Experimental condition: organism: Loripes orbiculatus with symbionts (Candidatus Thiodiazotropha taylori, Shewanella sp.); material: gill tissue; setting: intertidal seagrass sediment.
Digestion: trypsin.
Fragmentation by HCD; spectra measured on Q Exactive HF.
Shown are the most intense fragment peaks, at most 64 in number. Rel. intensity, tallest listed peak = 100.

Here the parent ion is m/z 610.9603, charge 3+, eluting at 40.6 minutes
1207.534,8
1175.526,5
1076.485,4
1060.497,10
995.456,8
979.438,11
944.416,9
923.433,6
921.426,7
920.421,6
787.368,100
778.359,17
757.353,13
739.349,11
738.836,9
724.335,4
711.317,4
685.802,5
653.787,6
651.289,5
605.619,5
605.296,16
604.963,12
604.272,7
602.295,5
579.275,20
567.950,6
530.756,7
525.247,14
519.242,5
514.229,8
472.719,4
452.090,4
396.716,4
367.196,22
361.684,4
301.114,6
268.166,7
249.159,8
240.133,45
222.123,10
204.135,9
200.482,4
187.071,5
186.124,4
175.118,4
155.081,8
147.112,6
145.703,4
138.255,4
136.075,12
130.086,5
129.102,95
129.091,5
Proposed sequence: EKPGIMDHSEKPDYGK
Confidence: firm, 99%
PTMs: none
Theoretical neutral mass: 1829.8618 Da
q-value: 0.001
Protein: Sodium/proton-translocating pyrophosphatase (JAZ07_21350, A0A9E4N7K3)
Location: 390-405
Order taken from the database: E1-K2, G4-I5, E10-K11, P12-D13
Peak assignments: 129.102 -> y1-H2O+ | 130.086 -> y1-NH3+ | 136.075 -> immonium Y | 147.112 -> y1+ | 155.081 -> int PG | 186.124 -> y2-H2O+ | 204.135 -> y2+ | 240.133 -> b2-H2O+ | 268.166 -> int PGI | 367.196 -> y3+ | 514.229 -> int PGIMD | 525.247 -> y14+++ | 530.756 -> y9++ | 579.275 -> y5+ | 651.289 -> int PGIMDH | 653.787 -> y11++ | 724.335 -> b13-NH3++ | 738.836 -> y13++ | 778.359 -> y14-H2O++ | 787.368 -> y14++ | 923.433 -> y8+ | 995.456 -> b9+ | 1060.497 -> y9+ | 1175.526 -> y10+